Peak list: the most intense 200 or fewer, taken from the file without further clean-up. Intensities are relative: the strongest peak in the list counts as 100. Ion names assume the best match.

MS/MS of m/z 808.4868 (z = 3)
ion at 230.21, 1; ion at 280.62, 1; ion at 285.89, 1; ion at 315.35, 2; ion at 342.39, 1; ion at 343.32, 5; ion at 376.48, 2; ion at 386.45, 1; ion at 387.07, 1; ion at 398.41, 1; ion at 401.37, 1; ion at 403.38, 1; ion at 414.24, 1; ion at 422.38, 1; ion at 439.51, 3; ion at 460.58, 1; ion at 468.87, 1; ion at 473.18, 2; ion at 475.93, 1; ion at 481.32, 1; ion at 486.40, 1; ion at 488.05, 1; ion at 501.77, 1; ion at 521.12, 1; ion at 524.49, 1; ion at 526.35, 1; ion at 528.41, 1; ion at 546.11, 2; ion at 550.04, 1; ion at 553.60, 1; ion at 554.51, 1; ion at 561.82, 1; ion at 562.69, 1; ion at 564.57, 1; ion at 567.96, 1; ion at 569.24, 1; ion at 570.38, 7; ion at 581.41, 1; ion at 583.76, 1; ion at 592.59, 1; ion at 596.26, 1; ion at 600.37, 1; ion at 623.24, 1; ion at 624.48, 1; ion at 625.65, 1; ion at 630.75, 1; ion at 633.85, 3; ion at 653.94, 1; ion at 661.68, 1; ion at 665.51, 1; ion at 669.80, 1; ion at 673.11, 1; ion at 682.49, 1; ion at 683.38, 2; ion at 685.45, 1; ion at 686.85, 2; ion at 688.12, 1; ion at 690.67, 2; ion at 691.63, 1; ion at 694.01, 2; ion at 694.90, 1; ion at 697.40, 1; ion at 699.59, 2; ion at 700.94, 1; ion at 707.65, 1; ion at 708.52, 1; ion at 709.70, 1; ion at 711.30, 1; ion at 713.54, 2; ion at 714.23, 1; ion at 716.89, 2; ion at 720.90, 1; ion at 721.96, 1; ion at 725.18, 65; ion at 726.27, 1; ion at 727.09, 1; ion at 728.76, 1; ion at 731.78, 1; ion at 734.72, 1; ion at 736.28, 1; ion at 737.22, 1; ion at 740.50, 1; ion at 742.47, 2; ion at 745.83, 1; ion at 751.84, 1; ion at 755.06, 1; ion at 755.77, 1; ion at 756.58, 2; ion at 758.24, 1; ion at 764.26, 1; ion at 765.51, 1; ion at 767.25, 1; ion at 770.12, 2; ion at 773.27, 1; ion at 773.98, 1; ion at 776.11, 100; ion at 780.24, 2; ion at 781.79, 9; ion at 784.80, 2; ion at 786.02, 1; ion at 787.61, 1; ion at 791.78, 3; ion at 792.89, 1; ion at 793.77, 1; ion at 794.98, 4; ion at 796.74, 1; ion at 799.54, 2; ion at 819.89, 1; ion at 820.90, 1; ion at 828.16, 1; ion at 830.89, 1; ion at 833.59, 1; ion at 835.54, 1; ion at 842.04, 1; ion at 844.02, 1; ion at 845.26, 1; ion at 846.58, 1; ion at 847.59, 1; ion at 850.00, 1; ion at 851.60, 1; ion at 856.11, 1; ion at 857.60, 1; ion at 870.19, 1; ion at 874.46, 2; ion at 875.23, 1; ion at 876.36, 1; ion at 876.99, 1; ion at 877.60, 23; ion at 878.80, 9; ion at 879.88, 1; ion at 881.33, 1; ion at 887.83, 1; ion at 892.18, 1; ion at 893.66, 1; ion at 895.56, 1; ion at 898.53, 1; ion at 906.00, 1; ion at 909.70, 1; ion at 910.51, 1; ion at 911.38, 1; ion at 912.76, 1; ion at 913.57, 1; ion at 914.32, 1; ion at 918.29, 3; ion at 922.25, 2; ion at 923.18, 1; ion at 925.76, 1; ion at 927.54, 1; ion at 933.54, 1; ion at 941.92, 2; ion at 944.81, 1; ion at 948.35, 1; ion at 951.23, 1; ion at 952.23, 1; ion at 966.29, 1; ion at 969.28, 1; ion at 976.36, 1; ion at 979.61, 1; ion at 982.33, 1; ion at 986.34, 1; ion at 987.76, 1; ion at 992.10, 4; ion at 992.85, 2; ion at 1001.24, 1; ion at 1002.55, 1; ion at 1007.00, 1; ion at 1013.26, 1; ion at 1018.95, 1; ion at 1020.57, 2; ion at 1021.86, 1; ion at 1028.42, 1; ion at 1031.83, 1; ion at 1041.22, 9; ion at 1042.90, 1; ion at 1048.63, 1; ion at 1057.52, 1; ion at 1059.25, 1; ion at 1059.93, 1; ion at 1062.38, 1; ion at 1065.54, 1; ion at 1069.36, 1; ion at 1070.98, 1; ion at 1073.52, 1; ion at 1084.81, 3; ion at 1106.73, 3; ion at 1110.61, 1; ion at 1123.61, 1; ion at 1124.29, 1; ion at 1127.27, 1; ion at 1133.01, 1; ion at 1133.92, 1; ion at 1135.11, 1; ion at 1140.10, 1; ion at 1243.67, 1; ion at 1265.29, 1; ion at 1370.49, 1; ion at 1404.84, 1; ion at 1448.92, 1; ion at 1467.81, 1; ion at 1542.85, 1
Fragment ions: 376.48 y1+ +K[+229.1629], 570.38 y3+ +PP, 877.60 y6+ +PPL, 439.51 y6++, 1041.22 y14++, 343.32 b1+ +[+229.1629]-L, 633.85 b7++, 690.67 b8++ +L, 992.10 y14-H3PO4++, 725.18 b9-H3PO4++, 776.11 precursor-H3PO4+++
Peptide call: [+229.1629]-LPC[+57.0215]LPVK[+229.1629]LS[+79.9663]PPLPPK[+229.1629]
Estimated confidence: confident
Also possible: none close
PTMs: a TMT 6/10/11-plex tag on the N-terminus, carbamidomethylation on C3, a TMT 6/10/11-plex tag on K7, phosphorylation on S9 and a TMT 6/10/11-plex tag on K15; Chemical formula: C103[13C]12H195N21[15N]3O27PS; Monoisotopic mass: 2422.4395 Da; Mass error: -0.4 ppm; Explained intensity: 53%; Cleavages seen: 6 of 14; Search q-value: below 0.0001; Neutral mass: 2422.439 Da; Order not shown by the fragments: P2-K7, P10-L12

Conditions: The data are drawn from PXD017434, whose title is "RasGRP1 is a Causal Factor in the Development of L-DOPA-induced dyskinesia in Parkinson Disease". The analysed material came from Mus musculus. Striatum lysed in RIPA, acetone precipitated, reduced/alkylated, trypsin digested, TMT labelled and pooled; phosphopeptides enriched with Fe-NTA; nanoLC on PepMap C18 (240 min gradient), Orbitrap Fusion SPS-MS3. The proteins underwent trypsin digestion. Instrument: Orbitrap Fusion; fragmentation: CID. Expect fragment mass errors of up to 0.5 m/z.